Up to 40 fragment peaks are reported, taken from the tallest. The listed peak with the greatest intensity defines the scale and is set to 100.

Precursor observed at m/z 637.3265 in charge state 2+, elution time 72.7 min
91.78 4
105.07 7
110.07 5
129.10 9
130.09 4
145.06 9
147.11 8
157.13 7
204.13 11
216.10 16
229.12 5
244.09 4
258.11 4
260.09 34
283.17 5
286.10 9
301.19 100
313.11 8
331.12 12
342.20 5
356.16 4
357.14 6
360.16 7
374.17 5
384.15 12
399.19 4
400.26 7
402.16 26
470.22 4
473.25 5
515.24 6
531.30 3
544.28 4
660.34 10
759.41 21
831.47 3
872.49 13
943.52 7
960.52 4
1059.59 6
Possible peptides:
  SGDAAIVEMVPGK: 0.99
Formula: C54H92N14O19S; Precursor error: +0.0 ppm; Protein match: Elongation factor 1-alpha 2 (Eef1a2, P62631); Location: 396-408; Organism: Mus musculus; Neutral mass: 1272.638 Da; Stretches of unproven order: S1-G2
Fragment ions: y1-H2O 129.10 | y1-NH3 130.09 | b2 145.06 | y1 147.11 | y2 204.13 | VE internal 229.12 | GDA internal 244.09 | DAA internal 258.11 | b3 260.09 | y3-H2O 283.17 | y3 301.19 | b4-H2O 313.11 | b4 331.12 | IVE internal 342.20 | VEM internal 360.16 | a5 374.17 | b5-H2O 384.15 | y4 400.26 | b5 402.16 | b6 515.24 | y5 531.30 | y6 660.34 | y7 759.41 | y8 872.49 | y9 943.52

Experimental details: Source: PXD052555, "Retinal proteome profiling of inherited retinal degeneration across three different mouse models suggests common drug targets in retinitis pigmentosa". The origin of the sample is Mus musculus. Sample details: material: retina; genotype: wild type; health: healthy; time: postnatal day 38; setting: dark rearing to postnatal day 28, then cyclic light rearing for 9 days; sex: male. The proteins underwent trypsin digestion. MS instrument: Q Exactive | fragmentation: HCD.